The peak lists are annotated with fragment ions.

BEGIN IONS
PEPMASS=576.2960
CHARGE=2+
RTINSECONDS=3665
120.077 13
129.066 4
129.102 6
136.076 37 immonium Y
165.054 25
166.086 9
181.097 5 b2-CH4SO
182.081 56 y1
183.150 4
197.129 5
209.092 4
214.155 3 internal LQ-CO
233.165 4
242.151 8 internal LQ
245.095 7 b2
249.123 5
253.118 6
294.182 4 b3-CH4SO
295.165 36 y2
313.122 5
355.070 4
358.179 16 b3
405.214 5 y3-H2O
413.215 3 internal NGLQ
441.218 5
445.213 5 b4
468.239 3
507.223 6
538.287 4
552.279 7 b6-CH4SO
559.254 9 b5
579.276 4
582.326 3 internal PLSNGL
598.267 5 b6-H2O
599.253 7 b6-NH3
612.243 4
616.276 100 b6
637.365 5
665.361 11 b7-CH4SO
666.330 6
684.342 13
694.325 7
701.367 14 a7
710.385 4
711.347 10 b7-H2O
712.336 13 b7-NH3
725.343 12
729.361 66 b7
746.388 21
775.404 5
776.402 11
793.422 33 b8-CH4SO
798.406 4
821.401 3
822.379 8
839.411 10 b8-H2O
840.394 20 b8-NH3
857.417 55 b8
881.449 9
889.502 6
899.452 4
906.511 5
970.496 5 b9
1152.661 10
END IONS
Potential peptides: {"M(+15.99)PLSNGLQLY": "99%"}
Modifications: oxidation on M1; Formula: C51H82N12O16S; Precursor error: +7.1 ppm; Explained intensity: 69%; Bond coverage: 8 of 9; Species: Homo sapiens; Measured neutral mass: 1150.577 Da; Residues the ladder does not order: M1-P2

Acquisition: This sample is of Homo sapiens origin. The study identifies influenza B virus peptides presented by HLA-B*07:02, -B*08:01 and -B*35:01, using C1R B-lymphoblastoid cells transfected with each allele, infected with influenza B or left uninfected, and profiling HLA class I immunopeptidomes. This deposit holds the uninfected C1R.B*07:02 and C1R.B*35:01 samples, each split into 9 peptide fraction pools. Conditions of this sample: strain: C1R.B*35:01; material: B-lymphoblastoid cells; genotype: transfected with HLA-B*35:01; treatment: uninfected; extract: HLA class I peptides immunopurified with W6/32 antibody; fraction: pool 6. Protease: none. Spectra were acquired on Q Exactive.